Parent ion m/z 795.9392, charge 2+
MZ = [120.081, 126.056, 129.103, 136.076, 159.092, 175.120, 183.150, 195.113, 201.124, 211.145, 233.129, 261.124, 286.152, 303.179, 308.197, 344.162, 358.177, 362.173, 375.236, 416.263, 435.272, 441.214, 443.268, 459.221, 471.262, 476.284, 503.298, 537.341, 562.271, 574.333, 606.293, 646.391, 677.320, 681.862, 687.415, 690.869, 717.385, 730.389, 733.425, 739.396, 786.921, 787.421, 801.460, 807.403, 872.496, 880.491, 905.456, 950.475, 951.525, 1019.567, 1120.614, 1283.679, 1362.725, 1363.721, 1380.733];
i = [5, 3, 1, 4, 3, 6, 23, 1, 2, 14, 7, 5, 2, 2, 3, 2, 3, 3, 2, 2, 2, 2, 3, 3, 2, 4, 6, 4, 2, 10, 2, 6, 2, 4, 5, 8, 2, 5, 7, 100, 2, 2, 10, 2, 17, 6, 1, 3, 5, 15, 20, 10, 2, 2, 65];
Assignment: LPPYTFANLASLQR [confident]
Species: Homo sapiens
Explained peaks: Imm-F = 120.08 | Imm-Y = 136.08 | y1 = 175.12 | a2 = 183.15 | internal PP = 195.11 | internal SL = 201.12 | b2 = 211.15 | internal PY-CO = 233.13 | internal PY = 261.12 | y2-NH3 = 286.15 | y2 = 303.18 | b3 = 308.20 | internal PYT-H2O = 344.16 | internal PPY = 358.18 | internal PYT = 362.17 | y3 = 416.26 | a4 = 443.27 | b4 = 471.26 | y4 = 503.30 | y5 = 574.33 | internal PPYTF = 606.29 | y12-H2O++ = 681.86 | y6 = 687.42 | y12++ = 690.87 | y13-H2O++ = 730.39 | y13++ = 739.40 | parent-NH3++ = 787.42 | y7 = 801.46 | y8 = 872.50 | y9 = 1019.57 | y10 = 1120.61 | y11 = 1283.68 | y12-H2O = 1362.73 | y12-H2O M+1 = 1363.72 | y12 = 1380.73

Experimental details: Origin (species): Homo sapiens. The fragments were produced by HCD.